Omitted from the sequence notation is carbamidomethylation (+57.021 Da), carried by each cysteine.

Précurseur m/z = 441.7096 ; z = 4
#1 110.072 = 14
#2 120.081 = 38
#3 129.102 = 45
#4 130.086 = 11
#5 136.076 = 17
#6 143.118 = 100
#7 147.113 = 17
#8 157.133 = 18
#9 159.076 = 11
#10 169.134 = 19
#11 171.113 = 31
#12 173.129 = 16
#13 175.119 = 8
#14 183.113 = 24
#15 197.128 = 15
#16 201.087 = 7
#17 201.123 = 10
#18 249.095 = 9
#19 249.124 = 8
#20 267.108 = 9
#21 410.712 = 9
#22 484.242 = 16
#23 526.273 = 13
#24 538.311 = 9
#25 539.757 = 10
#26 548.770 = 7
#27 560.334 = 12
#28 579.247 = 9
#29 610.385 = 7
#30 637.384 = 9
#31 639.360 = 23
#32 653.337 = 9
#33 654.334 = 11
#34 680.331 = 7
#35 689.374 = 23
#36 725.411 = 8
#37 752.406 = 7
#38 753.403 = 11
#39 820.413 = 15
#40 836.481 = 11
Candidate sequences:
1) Q[Deamidated]HVGSSAEFMEAWRK	very strong, 98%
PTMs: deamidation on Q1 | Molecular formula: C77H114N22O24S | Error: -0.2 ppm | Bond coverage: 7 of 14 | Observed mass: 1762.809 Da | Residues whose order the peaks leave open: Q1-H2, V3-A7, A12-R14
Assigned peaks: H immonium at 110.07, F immonium at 120.08, y1-H2O at 129.10, y1-NH3 at 130.09, y1 at 147.11, b2-H2O at 249.10, b2 at 267.11, y6^2 at 410.71, y7^2 at 484.24, y8-H2O^2 at 539.76, y8^2 at 548.77, y4 at 560.33, b6-H2O at 579.25, y5 at 689.37, y6 at 820.41

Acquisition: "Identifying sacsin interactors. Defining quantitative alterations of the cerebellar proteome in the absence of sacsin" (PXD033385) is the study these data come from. Species in the dataset: Homo sapiens and Mus musculus. Conditions of this sample: strain: C57BL/6; material: cerebellum; genotype: Sacs knockout; extract: whole tissue lysate (8 M urea); method: Orbitrap Exploris 480. Proteins were subjected to digestion with trypsin. The peptide ions were fragmented by HCD.